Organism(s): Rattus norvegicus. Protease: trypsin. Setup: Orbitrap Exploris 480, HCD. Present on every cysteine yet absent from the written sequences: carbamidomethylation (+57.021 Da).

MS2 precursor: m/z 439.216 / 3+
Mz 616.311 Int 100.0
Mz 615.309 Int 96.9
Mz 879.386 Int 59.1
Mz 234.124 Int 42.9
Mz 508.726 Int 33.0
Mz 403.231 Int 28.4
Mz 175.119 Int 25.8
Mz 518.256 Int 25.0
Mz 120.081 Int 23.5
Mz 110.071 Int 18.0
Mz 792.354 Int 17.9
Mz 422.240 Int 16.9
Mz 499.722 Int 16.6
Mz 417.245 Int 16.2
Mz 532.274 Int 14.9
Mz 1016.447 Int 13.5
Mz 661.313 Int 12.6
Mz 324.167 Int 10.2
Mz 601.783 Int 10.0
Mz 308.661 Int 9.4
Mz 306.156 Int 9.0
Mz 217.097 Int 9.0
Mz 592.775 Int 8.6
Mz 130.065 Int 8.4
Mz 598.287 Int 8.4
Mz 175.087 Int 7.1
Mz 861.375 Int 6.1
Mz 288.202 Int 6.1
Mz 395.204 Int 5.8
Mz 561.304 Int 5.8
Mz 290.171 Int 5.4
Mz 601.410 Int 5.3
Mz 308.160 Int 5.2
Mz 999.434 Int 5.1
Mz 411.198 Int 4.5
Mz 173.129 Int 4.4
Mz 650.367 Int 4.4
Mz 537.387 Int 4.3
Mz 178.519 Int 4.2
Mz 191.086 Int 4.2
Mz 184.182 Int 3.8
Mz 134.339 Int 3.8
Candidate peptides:
1) LSVHSMEDLER	99%
Modifications: none
Backbone bonds with an ion: 7 of 10
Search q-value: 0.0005
Protein match: Golgi-associated PDZ and coiled-coil motif-containing protein (Gopc, A0A8J8YNI6)
Residues the ladder does not order: L1-V3, L9-E10
Peak annotations: y7 = 879.386, y8^2+ = 508.726, y1 = 175.119, Imm-H = 110.071, y6 = 792.354, y8-H2O^2+ = 499.722, y3 = 417.245, y4 = 532.274, y8 = 1016.447, y5 = 661.313, internal-SVH = 324.167, internal-SVH-H2O = 306.156, y10-H2O^2+ = 592.775, y7-H2O = 861.375, internal-SVHS = 411.198, a2 = 173.129